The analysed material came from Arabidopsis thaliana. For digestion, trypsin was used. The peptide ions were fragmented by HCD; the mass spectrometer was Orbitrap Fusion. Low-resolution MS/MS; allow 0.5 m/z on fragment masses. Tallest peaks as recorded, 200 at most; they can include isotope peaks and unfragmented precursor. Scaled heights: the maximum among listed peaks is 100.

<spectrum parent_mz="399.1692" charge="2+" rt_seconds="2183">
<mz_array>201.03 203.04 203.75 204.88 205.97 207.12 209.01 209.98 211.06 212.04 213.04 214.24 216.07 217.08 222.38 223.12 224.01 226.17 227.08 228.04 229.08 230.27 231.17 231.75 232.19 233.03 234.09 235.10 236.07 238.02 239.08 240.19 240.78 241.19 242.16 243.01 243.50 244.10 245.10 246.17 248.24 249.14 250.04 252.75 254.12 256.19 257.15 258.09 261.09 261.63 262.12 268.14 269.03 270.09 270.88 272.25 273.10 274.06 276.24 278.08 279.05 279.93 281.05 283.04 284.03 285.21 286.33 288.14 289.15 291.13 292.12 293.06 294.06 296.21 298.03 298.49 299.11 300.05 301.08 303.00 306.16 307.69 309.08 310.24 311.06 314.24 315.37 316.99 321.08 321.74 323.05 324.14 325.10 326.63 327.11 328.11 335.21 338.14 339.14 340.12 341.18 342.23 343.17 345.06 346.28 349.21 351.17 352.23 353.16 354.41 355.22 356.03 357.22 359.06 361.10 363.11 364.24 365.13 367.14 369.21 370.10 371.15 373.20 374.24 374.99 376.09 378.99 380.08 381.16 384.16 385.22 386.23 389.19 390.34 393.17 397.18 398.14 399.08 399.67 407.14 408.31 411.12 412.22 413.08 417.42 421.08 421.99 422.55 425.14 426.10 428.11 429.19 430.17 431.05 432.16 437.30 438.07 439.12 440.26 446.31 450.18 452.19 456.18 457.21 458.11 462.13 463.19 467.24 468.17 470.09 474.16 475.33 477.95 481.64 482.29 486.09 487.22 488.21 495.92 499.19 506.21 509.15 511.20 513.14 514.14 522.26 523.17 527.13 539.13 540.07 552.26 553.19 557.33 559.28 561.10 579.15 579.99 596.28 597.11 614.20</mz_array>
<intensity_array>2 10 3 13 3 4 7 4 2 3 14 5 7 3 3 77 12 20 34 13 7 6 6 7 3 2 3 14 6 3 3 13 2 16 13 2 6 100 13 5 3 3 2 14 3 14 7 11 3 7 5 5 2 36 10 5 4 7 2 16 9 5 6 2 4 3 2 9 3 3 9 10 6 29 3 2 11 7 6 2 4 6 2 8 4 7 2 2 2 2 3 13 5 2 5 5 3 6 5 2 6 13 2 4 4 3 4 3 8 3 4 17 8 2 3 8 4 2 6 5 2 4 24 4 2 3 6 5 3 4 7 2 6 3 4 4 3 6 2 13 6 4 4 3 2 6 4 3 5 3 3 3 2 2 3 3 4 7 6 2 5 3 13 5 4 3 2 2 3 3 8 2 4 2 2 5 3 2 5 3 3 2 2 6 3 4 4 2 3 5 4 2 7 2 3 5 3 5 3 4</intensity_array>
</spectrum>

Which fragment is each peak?
223.12: y2
324.14: y3
244.10: b2
373.20: b3
226.17: b2-18
227.08: b2-17
356.03: b3-17
456.18: b4-18
374.24: b3 13C

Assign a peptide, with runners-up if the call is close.
DQETTGF (high)

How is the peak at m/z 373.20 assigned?
You are looking at b3 at m/z 373.20, which corresponds to the first 3 residues (DQE), charge 1+.

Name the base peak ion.
The ion observed at m/z 244.10 is b2. It represents the first 2 residues (DQ), charge 1+.

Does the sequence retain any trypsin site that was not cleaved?
No, none.

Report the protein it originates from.
Photosystem II CP43 reaction center protein (psbC, P56778), residues 27 to 33.